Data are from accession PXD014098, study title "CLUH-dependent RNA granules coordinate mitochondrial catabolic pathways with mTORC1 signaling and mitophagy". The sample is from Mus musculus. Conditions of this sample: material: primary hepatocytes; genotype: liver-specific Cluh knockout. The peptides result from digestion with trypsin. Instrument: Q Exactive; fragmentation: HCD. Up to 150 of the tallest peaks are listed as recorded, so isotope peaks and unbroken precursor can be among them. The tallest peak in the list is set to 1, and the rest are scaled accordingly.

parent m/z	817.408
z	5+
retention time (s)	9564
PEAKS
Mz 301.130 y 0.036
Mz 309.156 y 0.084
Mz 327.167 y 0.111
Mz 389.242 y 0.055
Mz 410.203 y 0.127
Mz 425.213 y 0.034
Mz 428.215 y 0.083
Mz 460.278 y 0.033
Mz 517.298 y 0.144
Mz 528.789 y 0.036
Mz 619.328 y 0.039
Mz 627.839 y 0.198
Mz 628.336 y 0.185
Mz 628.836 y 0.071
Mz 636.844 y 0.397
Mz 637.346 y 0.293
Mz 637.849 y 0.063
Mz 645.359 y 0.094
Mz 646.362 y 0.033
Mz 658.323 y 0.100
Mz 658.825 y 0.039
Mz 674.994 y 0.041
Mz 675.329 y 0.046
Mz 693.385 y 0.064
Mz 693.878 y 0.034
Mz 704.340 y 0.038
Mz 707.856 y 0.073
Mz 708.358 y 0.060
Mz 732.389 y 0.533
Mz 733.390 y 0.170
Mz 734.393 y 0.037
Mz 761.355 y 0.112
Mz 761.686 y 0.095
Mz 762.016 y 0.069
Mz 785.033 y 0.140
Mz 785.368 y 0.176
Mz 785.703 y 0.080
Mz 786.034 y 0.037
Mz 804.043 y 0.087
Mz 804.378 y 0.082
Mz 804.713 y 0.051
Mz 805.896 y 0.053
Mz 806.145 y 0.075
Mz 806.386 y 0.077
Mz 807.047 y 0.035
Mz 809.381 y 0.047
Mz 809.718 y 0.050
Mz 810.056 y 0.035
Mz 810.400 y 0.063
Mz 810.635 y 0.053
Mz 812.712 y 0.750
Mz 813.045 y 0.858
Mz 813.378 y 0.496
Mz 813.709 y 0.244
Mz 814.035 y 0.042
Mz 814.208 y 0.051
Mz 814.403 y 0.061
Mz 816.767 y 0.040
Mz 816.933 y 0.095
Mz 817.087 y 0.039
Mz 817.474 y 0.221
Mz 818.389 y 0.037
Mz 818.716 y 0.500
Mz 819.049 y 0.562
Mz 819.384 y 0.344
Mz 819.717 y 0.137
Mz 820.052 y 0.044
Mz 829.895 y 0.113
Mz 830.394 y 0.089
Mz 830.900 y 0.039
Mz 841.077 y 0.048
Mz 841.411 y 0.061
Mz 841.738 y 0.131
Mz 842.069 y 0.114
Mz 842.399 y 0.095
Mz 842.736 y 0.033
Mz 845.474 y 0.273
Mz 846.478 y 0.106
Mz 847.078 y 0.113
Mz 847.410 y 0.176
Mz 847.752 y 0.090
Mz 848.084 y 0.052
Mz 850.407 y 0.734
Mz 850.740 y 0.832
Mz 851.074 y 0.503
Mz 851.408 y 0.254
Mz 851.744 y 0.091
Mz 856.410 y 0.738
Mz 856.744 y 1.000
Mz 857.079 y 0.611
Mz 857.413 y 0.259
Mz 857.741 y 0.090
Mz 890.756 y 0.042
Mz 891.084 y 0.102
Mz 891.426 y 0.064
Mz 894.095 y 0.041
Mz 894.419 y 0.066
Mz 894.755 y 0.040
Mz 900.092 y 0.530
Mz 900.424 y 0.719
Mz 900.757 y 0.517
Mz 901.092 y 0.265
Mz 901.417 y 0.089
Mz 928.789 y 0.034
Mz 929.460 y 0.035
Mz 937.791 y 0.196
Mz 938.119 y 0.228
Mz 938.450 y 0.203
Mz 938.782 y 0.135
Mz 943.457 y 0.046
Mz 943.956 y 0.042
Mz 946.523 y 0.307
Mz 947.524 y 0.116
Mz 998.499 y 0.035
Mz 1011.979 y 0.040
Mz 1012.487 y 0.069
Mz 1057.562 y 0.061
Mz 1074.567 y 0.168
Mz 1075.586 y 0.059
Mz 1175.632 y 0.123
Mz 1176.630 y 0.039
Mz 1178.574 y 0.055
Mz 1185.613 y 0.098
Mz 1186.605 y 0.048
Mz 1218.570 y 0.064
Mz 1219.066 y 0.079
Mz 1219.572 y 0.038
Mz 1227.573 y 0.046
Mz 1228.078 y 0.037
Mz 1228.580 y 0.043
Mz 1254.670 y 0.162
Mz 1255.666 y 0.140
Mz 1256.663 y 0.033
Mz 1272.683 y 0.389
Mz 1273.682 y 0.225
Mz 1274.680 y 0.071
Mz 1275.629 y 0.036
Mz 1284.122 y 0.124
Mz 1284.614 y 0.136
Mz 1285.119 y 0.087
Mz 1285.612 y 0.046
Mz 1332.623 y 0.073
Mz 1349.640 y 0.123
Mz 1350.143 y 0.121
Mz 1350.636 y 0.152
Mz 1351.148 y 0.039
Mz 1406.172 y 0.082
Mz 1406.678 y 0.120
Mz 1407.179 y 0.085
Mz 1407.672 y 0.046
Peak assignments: no ion series assigned
Putative IDs: no reliable match
Neutral mass: 4082.004 Da